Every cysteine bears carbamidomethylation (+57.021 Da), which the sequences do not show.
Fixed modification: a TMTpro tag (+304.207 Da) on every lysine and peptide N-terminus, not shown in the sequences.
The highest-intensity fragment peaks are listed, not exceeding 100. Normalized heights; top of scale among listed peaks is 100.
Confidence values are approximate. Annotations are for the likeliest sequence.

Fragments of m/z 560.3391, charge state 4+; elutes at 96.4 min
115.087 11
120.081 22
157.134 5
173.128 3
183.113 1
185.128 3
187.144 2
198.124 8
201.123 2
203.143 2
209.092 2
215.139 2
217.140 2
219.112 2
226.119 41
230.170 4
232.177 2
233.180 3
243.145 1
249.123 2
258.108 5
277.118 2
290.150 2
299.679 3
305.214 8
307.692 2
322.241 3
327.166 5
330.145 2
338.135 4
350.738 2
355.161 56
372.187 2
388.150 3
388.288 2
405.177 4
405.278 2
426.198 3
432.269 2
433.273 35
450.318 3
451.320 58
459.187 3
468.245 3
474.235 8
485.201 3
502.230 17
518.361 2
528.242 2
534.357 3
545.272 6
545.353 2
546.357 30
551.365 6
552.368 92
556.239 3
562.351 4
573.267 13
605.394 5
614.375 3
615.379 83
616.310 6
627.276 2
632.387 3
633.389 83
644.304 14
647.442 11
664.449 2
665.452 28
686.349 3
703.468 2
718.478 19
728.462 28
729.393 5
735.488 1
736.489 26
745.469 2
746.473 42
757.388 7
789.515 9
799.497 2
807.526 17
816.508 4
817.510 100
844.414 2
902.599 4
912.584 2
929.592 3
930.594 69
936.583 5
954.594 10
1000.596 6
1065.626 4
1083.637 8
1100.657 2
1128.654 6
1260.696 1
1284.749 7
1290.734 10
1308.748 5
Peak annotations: 451.320 is y1 +K | 552.368 is y2 +T | 665.452 is y3 +L | 736.489 is y4 +A | 807.526 is y5 +A | 954.594 is y6 +F | 1083.637 is y7 +E | 1308.748 is y9 +PQ | 433.273 is b1 +Q | 546.357 is b2 +L | 633.389 is b3 +S | 746.473 is b4 +I | 817.510 is b5 +A | 930.594 is b6 +L | 1284.749 is b9 +PQE | 534.357 is y2-18 | 647.442 is y3-18 | 718.478 is y4-18 | 789.515 is y5-18 | 936.583 is y6-18 | 1065.626 is y7-18 | 1290.734 is y9-18 | 615.379 is b3-18 | 728.462 is b4-18 | 799.497 is b5-18 | 912.584 is b6-18 | 405.278 is a1 | 518.361 is a2 | 605.394 is a3 | 902.599 is a6 | 157.134 is int IA-28 | 173.128 is int LS-28 | 183.113 is int LS-18 | 185.128 is int IA | 187.144 is int LT-28 | 198.124 is int PQ-28 | 201.123 is int LS | 215.139 is int LT | 219.112 is int FA | 226.119 is int PQ | 249.123 is int EF-28 | 258.108 is int QE | 277.118 is int EF | 290.150 is int FAA | 355.161 is int PQE | 405.177 is int QEF | 468.245 is int LPQE | 502.230 is int PQEF | 573.267 is int PQEFA | 644.304 is int PQEFAA | 120.081 is F immonium | 305.214 is whole tag
Putative peptide: QLSIALPQEFAALTK, 0.99
Modified residues: only the fixed ones | Theoretical neutral mass: 2237.3280 Da | Error: -0.3 ppm | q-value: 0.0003 | Order not fixed by the main ion series: P7-Q8

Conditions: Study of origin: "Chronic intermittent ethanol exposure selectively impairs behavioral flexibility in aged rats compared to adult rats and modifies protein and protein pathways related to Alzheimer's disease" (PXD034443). Biological source: Rattus norvegicus. Recorded for this sample: material: hippocampus; time: aged (70 weeks old at start); tmt mix: ethanol gavage and water gavage rats; fraction: 15. Digestion enzyme: trypsin. The mass spectrometer was Q Exactive HF.